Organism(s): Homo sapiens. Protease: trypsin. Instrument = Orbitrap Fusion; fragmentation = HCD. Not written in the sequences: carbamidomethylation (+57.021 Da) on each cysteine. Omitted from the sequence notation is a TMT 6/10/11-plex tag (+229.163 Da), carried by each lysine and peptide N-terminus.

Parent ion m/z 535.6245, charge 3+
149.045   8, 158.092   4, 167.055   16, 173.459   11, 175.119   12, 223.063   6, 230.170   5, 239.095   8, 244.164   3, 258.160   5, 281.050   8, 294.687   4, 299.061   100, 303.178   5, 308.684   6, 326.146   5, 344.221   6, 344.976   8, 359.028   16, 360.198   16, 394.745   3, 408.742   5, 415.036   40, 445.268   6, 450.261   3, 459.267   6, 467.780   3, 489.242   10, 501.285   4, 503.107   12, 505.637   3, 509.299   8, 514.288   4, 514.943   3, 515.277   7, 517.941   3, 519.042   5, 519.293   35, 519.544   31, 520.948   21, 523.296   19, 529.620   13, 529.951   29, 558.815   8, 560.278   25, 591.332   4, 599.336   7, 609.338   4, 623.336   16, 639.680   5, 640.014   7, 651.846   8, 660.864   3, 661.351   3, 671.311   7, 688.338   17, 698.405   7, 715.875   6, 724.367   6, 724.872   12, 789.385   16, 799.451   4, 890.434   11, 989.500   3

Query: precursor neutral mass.
Take the m/z, subtract 1.00728, multiply what remains by 3, and you get 1603.852 Da.

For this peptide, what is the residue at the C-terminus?
R (arginine).

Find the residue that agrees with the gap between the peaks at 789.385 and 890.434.
Gap: 101.049 | Match: threonine (T) | Residue mass: 101.048

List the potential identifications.
RETVTTQAEGQR 0.99

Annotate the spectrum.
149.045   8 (?), 158.092   4 (y(1)-NH3), 167.055   16 (?), 173.459   11 (?), 175.119   12 (y(1)), 223.063   6 (?), 230.170   5 (intact tag), 239.095   8 (?), 244.164   3 (?), 258.160   5 (b(2)++), 281.050   8 (?), 294.687   4 (?), 299.061   100 (?), 303.178   5 (y(2)), 308.684   6 (b(3)++), 326.146   5 (?), 344.221   6 (?), 344.976   8 (?), 359.028   16 (?), 360.198   16 (y(3)), 394.745   3 (?), 408.742   5 (b(5)++), 415.036   40 (?), 445.268   6 (?), 450.261   3 (b(6)-H2O++), 459.267   6 (b(6)++), 467.780   3 (?), 489.242   10 (y(4)), 501.285   4 (?), 503.107   12 (?), 505.637   3 (?), 509.299   8 (?), 514.288   4 (b(7)-H2O++), 514.943   3 (?), 515.277   7 (?), 517.941   3 (?), 519.042   5 (?), 519.293   35 (?), 519.544   31 (?), 520.948   21 (?), 523.296   19 (b(7)++), 529.620   13 (prec-H2O+++), 529.951   29 (prec-NH3+++), 558.815   8 (b(8)++), 560.278   25 (y(5)), 591.332   4 (?), 599.336   7 (b(3)-NH3), 609.338   4 (?), 623.336   16 (b(9)++), 639.680   5 (?), 640.014   7 (?), 651.846   8 (b(10)++), 660.864   3 (?), 661.351   3 (?), 671.311   7 (y(6)-NH3), 688.338   17 (y(6)), 698.405   7 (b(4)-NH3), 715.875   6 (b(11)++), 724.367   6 (?), 724.872   12 (?), 789.385   16 (y(7)), 799.451   4 (b(5)-NH3), 890.434   11 (y(8)), 989.500   3 (y(9))

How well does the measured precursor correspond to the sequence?
We calculate m/z 535.6233, so the error is +2.2 ppm.

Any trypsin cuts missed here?
The sequence shows 1: after R1.